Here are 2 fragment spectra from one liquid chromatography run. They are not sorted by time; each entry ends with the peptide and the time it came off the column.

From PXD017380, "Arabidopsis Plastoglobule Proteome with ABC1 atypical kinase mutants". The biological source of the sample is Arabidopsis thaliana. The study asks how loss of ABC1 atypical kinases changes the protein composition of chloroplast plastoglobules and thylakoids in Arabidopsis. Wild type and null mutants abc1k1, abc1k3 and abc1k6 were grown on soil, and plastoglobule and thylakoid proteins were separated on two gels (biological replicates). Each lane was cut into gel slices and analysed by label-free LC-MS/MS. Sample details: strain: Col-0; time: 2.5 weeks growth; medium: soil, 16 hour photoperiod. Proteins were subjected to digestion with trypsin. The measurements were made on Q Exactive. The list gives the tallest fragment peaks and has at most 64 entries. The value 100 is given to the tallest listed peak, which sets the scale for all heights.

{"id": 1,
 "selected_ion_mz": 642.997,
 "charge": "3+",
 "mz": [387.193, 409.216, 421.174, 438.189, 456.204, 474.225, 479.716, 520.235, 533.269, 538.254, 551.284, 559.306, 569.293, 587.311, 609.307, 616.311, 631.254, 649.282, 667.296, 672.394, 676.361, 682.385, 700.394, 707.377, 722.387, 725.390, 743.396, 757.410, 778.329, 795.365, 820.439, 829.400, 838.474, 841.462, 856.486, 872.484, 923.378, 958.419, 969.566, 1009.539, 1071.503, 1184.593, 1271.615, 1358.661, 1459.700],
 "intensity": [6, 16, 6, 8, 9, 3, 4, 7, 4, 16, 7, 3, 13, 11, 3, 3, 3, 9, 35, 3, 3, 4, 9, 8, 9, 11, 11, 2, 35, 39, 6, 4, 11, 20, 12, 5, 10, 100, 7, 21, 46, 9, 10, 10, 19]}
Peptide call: LGVPTTSSLLYQEEFDK - firm, 99%
Annotated peaks: 409.216 = y3; 421.174 = int. YQE; 479.716 = y7++; 520.235 = y4-H2O; 538.254 = y4; 649.282 = y5-H2O; 667.296 = y5; 725.390 = b8-H2O; 743.396 = b8; 778.329 = y6-NH3; 795.365 = y6; 829.400 = y14++; 838.474 = b9-H2O; 856.486 = b9; 958.419 = y7; 969.566 = b10; 1071.503 = y8; 1184.593 = y9; 1271.615 = y10; 1358.661 = y11; 1459.700 = y12
Recorded at 38.8 min

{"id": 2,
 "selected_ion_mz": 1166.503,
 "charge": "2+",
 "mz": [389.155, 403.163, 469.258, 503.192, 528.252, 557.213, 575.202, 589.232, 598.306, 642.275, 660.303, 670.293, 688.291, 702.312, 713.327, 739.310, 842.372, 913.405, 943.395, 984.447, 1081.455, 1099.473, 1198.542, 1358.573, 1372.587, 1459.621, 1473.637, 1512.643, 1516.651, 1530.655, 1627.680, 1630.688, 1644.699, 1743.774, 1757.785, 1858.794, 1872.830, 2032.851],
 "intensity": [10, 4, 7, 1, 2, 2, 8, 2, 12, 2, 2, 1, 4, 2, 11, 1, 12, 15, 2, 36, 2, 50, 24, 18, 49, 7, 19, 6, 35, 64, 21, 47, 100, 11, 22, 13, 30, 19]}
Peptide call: GEIC[Carbamidomethyl]DINGTC[Propionamide]VDAAEDEFFR - good, 90%
Annotated peaks: 403.163 = int. EIC[Carbamidomethyl]; 469.258 = y3; 503.192 = int. C[Carbamidomethyl]DIN; 598.306 = y4; 670.293 = b6-H2O; 713.327 = y5; 842.372 = y6; 913.405 = y7; 943.395 = b9-NH3; 984.447 = y8; 1081.455 = y9-H2O; 1099.473 = y9; 1198.542 = y10; 1372.587 = y11; 1473.637 = y12; 1512.643 = y13-H2O; 1530.655 = y13; 1627.680 = y14-NH3; 1644.699 = y14; 1757.785 = y15; 1872.830 = y16; 2032.851 = y17
Recorded at 40.8 min